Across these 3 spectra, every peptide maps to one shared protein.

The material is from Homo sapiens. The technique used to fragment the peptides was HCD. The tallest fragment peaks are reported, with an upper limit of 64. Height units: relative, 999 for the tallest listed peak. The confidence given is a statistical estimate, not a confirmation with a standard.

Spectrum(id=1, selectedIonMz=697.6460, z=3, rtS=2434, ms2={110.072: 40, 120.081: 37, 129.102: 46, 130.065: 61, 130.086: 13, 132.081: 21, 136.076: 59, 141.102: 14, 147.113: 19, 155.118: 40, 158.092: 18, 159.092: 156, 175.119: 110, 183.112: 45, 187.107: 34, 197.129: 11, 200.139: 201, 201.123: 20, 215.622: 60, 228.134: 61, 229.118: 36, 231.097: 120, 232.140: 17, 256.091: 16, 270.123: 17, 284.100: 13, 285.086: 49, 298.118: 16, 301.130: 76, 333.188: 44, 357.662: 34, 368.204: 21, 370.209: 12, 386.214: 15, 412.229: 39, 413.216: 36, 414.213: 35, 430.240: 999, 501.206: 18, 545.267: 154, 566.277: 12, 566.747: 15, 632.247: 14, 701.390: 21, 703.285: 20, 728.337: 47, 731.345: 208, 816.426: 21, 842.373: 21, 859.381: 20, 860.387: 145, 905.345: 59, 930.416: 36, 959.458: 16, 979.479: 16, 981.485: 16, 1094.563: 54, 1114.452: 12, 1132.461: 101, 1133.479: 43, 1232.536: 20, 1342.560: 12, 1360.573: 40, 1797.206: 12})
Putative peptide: NIAEHYMASDVEWDPTGR
Estimated probability: 0.99
Other candidates: none found
What each peak is:
175.119 → y1
232.140 → y2
333.188 → y3
430.240 → y4
215.622 → y4++
545.267 → y5
731.345 → y6
860.387 → y7
959.458 → y8
1232.536 → y11
228.134 → b2
728.337 → b6
859.381 → b7
930.416 → b8
1132.461 → b10
566.747 → b10++
1360.573 → b12
158.092 → y1-NH3
412.229 → y4-H2O
413.216 → y4-NH3
357.662 → y6-NH3++
842.373 → y7-H2O
1114.452 → b10-H2O
1342.560 → b12-H2O
200.139 → a2
201.123 → VE-CO internal
229.118 → VE internal
301.130 → HY internal
501.206 → AEHY internal
110.072 → imm. H
136.076 → imm. Y
159.092 → imm. W

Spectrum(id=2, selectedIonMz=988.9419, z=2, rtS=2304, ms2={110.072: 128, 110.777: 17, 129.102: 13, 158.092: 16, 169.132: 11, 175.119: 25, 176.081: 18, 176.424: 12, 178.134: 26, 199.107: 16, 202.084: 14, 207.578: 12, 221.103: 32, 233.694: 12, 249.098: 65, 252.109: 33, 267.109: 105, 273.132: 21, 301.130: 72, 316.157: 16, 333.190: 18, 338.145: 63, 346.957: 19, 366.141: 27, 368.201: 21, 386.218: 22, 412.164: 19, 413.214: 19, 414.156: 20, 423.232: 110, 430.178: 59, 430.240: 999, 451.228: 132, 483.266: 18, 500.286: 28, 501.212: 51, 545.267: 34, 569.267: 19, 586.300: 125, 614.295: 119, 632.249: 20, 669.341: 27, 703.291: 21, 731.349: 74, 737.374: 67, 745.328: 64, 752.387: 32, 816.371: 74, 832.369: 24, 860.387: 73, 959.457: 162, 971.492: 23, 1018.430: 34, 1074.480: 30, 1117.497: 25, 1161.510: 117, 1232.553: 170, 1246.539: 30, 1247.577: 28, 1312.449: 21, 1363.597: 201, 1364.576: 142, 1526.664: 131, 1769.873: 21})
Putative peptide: IAEHYMASDVEWDPTGR
Estimated probability: 0.99
Other candidates: none found
What each peak is:
175.119 → y1
333.190 → y3
430.240 → y4
545.267 → y5
731.349 → y6
860.387 → y7
959.457 → y8
1074.480 → y9
1161.510 → y10
1232.553 → y11
1363.597 → y12
1526.664 → y13
832.369 → y14++
451.228 → b4
614.295 → b5
745.328 → b6
816.371 → b7
1018.430 → b9
1117.497 → b10
1246.539 → b11
158.092 → y1-NH3
316.157 → y3-NH3
413.214 → y4-NH3
423.232 → a4
586.300 → a5
199.107 → PT internal
249.098 → EH-H2O internal
267.109 → EH internal
273.132 → HY-CO internal
301.130 → HY internal
338.145 → AEH internal
501.212 → AEHY internal
110.072 → imm. H

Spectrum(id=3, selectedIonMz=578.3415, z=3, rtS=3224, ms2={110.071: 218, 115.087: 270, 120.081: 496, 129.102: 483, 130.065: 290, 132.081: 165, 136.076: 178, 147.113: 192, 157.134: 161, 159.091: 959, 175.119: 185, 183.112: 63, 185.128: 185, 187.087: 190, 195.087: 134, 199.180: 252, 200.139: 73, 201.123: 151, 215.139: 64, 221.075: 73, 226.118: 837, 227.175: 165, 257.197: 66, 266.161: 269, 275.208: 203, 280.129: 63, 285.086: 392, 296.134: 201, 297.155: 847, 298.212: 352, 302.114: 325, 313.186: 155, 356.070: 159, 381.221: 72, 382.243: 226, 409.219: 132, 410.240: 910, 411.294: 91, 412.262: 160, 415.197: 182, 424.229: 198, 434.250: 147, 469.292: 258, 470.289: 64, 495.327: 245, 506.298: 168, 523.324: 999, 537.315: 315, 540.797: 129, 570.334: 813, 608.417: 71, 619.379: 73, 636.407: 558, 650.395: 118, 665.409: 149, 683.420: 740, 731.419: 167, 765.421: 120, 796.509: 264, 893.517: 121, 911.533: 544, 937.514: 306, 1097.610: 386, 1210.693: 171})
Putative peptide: PQAIIIWDILTGHKK
Estimated probability: 0.99
Other candidates: none found
What each peak is:
147.113 → y1
275.208 → y2
412.262 → y3
469.292 → y4
570.334 → y5
683.420 → y6
796.509 → y7
911.533 → y8
1097.610 → y9
1210.693 → y10
226.118 → b2
297.155 → b3
410.240 → b4
523.324 → b5
636.407 → b6
937.514 → b8
129.102 → y1-H2O
257.197 → y2-H2O
665.409 → y6-H2O
893.517 → y8-H2O
540.797 → y9-NH3++
280.129 → b3-NH3
506.298 → b5-NH3
619.379 → b6-NH3
382.243 → a4
495.327 → a5
608.417 → a6
157.134 → AI-CO internal
185.128 → AI internal
195.087 → GH internal
199.180 → II-CO internal
215.139 → LT internal
227.175 → II internal
266.161 → HK internal
296.134 → TGH internal
298.212 → AII internal
302.114 → WD internal
313.186 → QAI internal
409.219 → LTGH internal
411.294 → AIII internal
415.197 → IWD internal
424.229 → TGHK internal
110.071 → imm. H
159.091 → imm. W

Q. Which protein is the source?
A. Eukaryotic translation initiation factor 3 subunit B (EIF3B, P55884).

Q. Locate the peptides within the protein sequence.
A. PQAIIIWDILTGHKK (401-415), NIAEHYMASDVEWDPTGR (647-664), IAEHYMASDVEWDPTGR (648-664).

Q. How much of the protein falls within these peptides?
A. 4%, that is 33 of 814 residues.